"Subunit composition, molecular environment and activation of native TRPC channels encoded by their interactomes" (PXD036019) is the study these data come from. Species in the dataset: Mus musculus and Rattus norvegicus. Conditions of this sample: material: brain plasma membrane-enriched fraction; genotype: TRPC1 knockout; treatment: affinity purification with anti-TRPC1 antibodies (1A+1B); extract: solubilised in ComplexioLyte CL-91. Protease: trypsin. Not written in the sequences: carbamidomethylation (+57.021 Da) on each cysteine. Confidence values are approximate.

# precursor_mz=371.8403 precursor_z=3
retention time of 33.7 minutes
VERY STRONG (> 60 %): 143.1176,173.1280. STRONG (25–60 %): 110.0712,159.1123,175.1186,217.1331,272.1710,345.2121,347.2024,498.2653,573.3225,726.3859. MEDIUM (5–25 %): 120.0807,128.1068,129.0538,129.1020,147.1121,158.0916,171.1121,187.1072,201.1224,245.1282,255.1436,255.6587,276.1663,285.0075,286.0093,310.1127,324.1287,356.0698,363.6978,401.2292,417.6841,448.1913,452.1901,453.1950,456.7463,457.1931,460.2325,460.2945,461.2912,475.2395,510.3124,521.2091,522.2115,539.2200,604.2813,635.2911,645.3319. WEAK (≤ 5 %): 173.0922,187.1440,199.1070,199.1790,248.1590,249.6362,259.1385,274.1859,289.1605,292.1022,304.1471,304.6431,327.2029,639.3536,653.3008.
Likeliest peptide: SLGDHEWNR - secure, 99%
PTMs: none; Elemental formula: C47H68N16O16; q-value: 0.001; Precursor neutral mass: 1112.499 Da; Residues whose order the peaks leave open: S1-L2, G3-H5
Fragment matches:
a2: 173.1280
y1: 175.1186
imm(H): 110.0712
y4: 604.2813
y7²⁺: 457.1931
y3: 475.2395
b2: 201.1224
y7-H2O²⁺: 448.1913
y1-NH3: 158.0916
GDH internal: 310.1127
y2: 289.1605